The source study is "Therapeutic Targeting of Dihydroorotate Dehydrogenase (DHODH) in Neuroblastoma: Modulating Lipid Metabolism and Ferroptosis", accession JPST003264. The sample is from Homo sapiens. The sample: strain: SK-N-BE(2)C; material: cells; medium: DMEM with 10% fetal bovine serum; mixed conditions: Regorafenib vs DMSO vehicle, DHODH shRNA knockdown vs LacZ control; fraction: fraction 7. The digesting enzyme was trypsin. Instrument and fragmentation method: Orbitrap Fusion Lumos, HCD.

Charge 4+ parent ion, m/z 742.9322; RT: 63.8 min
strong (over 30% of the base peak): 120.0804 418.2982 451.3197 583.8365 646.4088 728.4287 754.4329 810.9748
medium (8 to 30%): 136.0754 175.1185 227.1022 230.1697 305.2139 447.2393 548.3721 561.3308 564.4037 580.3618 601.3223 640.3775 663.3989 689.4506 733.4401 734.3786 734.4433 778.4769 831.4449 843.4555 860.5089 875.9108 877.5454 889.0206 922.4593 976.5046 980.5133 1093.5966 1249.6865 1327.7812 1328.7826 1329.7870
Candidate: [TMTpro]-AK[TMTpro]DQDILDLVGVLHDPETLLR [90%]
Modifications: a TMTpro tag on the N-terminus and a TMTpro tag on K2
Chemical formula: C120[13C]14H224N30[15N]4O40
Theoretical neutral mass: 2967.6890 Da
Precursor mass error: +3.6 ppm
Bond coverage: 11 of 20
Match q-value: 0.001
Protein match: Porphobilinogen deaminase (HMBS, P08397)
Location: 226-246
Species: Homo sapiens
Neutral mass: 2967.700 Da
Stretches of unproven order: A1-D5, L7-D8, P16-L20
Peaks accounted for:
728.4287,y6+
754.4329,b8++
583.8365,b5++
810.9748,b9++
640.3775,b6++
889.0206,b11++
980.5133,y8+
305.2139,intact tag
843.4555,y7+
1249.6865,y11+
175.1185,y1+
227.1022,internal PE
1093.5966,y9+
860.5089,b10++